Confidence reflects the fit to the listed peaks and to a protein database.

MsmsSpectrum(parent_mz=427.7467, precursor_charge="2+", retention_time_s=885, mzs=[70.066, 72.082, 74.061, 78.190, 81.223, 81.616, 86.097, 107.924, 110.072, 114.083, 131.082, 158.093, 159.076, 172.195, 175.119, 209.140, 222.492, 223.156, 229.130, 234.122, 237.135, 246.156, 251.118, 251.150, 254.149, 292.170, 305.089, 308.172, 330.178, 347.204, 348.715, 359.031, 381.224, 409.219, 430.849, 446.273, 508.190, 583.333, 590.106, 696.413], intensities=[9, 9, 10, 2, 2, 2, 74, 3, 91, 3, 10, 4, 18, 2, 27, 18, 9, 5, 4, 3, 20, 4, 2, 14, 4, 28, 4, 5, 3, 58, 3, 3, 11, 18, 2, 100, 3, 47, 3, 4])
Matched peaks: 175.119 y_1 +R, 246.156 y_2 +A, 347.204 y_3 +T, 446.273 y_4 +V, 583.333 y_5 +H, 292.170 y_5++, 696.413 y_6 +L, 348.715 y_6++, 159.076 b_2 +TG, 409.219 b_4 +LH, 158.093 y_1-NH3, 229.130 y_2-NH3, 330.178 y_3-NH3, 254.149 b_3-H2O, 74.061 a_1, 131.082 a_2, 381.224 a_4, 209.140 int HV-CO, 223.156 int LH-CO, 237.135 int HV, 251.150 int LH, 308.172 int GLH, 72.082 immonium V, 86.097 immonium L/I, 110.072 immonium H
Rank 1: TGLHVTAR - 0.99
Monoisotopic mass: 853.4770 Da
Precursor mass error: +2.2 ppm
Share of listed intensity explained: 92%
Bonds covered: 6 of 7
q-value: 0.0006
Source protein: Uncharacterized protein (SMACR_00711, A0A8S8ZSX0)
Residues: 97-104
Species: Sordaria macrospora
Precursor neutral mass: 853.479 Da
Order not shown by the fragments: T1-G2

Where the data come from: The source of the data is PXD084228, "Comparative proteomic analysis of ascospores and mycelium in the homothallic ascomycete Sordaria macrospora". The material is from Sordaria macrospora. Proteins were subjected to digestion with trypsin. Data were collected with HCD fragmentation on Q Exactive HF.